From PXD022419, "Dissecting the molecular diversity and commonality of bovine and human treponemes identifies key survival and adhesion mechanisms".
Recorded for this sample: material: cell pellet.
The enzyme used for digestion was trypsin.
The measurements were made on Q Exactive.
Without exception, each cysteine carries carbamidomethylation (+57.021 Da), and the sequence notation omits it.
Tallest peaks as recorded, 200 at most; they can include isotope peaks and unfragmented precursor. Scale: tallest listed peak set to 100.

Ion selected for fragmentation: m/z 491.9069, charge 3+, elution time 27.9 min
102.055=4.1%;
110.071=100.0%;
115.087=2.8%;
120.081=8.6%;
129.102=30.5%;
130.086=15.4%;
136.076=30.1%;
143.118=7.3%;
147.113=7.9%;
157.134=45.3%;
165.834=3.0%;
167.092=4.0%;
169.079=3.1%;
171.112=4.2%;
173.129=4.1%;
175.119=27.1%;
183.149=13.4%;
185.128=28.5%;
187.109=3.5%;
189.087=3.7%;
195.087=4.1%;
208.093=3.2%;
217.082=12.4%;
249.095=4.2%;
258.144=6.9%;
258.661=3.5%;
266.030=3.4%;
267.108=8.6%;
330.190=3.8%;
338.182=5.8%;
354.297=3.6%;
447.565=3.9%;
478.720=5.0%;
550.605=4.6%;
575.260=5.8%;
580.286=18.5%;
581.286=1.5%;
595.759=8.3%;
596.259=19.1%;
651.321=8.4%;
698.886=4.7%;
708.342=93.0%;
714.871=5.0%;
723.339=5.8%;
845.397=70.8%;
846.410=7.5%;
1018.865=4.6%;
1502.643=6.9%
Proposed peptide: LAVSEEHGAGNAYR, 0.99
Molecular formula: C62H96N20O22 | Calculated mass: 1472.7008 Da | Mass error: -1.3 ppm | Share of listed intensity explained: 74% | Backbone bonds with an ion: 8 of 13 | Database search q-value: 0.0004
Labelled peaks: [(110.071, "H immonium"), (708.342, "y7"), (845.397, "y8"), (157.134, "a2"), (136.076, "Y immonium"), (185.128, "b2"), (175.119, "y1"), (580.286, "y5"), (217.082, "int(SE)"), (267.108, "int(EH)"), (651.321, "y6"), (595.759, "y11^2+"), (143.118, "int(AV-CO)"), (258.144, "int(AVS)"), (338.182, "y2"), (478.720, "y9-H2O^2+"), (249.095, "int(EH-H2O)"), (171.112, "int(AV)"), (102.055, "E immonium"), (195.087, "int(HG)"), (167.092, "int(HG-CO)"), (189.087, "int(SE-CO)"), (187.109, "int(VS)"), (581.286, "y5 M+1")]